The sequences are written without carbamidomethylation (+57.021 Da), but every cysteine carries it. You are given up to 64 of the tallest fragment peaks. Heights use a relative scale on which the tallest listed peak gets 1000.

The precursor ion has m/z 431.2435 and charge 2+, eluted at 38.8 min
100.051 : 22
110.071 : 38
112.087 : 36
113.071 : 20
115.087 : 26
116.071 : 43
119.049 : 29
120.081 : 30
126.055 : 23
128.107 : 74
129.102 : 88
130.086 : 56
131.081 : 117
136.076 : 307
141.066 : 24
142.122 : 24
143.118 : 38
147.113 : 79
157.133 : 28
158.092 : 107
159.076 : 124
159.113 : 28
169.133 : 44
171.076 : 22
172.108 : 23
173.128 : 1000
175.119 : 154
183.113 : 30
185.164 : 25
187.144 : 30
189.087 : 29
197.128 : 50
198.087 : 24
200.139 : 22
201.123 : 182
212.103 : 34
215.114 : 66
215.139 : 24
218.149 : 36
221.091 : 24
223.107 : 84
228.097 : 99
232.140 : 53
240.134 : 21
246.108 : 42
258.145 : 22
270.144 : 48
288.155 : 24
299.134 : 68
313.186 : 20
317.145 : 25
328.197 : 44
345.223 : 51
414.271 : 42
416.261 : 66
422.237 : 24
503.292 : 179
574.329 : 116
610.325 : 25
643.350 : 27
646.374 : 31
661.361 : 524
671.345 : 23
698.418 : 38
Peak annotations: 173.128 is a2, 661.361 is y7, 201.123 is b2, 503.292 is y5, 175.119 is y1, 159.076 is SA internal, 131.081 is SA-CO internal, 574.329 is y6, 158.092 is y1-NH3, 228.097 is SAS-H2O internal, 215.114 is y2-NH3, 416.261 is y4, 232.140 is y2, 345.223 is y3, 270.144 is b3-H2O, 328.197 is y3-NH3, 246.108 is SAS internal, 112.087 is R-NH3 immonium, 183.113 is b2-H2O, 643.350 is y7-H2O, 317.145 is SASA internal, 422.237 is p-H2O 2+, 141.066 is SA-H2O internal, 288.155 is b3
Interpretation: SLSASALGR
Match probability: 0.99
Chemical formula: C35H64N12O13; Calculated mass: 860.4716 Da; Precursor error: +1.0 ppm; Residues whose order the peaks leave open: S1-L2

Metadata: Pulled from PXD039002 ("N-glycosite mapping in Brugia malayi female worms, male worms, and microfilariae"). Sample source (organism): Brugia malayi. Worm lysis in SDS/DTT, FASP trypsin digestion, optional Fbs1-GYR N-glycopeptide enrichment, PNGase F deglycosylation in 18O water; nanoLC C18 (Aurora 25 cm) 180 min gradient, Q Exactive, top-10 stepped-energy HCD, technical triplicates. Sample details: material: microfilariae; time: microfilariae; treatment: PNGase F deglycosylation in 18O water; extract: total tryptic peptides (no enrichment). enzyme=trypsin. Instrument and fragmentation method: Q Exactive, HCD.